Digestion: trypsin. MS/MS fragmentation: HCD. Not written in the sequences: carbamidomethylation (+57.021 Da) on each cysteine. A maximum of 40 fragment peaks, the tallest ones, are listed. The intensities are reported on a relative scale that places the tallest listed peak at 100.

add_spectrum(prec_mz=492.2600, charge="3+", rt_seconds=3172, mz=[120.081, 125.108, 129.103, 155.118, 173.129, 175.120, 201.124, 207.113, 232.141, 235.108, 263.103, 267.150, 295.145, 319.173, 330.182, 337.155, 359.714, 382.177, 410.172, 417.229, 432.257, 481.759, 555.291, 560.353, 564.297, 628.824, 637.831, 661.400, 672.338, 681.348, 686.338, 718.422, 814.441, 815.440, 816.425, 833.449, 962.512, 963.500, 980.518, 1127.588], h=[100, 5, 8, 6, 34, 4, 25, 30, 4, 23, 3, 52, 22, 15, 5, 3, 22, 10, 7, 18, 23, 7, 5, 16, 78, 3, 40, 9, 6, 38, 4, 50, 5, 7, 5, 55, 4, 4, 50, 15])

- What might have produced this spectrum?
  - LSFFFDGTKLSGR, 99%

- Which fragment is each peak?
  120.081 (immonium F); 564.297 (y(10)++); 833.449 (y(8)); 267.150 (FF-CO internal); 718.422 (y(7)); 980.518 (y(9)); 637.831 (y(11)++); 681.348 (y(12)++); 173.129 (a(2)); 207.113 (SF-CO internal); 201.124 (b(2)); 235.108 (SF internal); 432.257 (y(4)); 295.145 (FF internal); 359.714 (y(7)++); 417.229 (y(8)++); 560.353 (y(5)); 1127.588 (y(10)); 319.173 (y(3)); 382.177 (SFF internal); 661.400 (y(6)); 481.759 (y(9)-H2O++); 410.172 (FFD internal); 815.440 (y(8)-H2O); 672.338 (y(12)-H2O++); 555.291 (y(10)-H2O++); 330.182 (b(3)-H2O); 816.425 (y(8)-NH3); 175.120 (y(1)); 963.500 (y(9)-NH3); 962.512 (y(9)-H2O); 232.141 (y(2)); 263.103 (FD internal); 628.824 (y(11)-H2O++)

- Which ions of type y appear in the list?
  y1, y2, y3, y4, y5, y6, y7, y8, y9, y10, y11 and y12.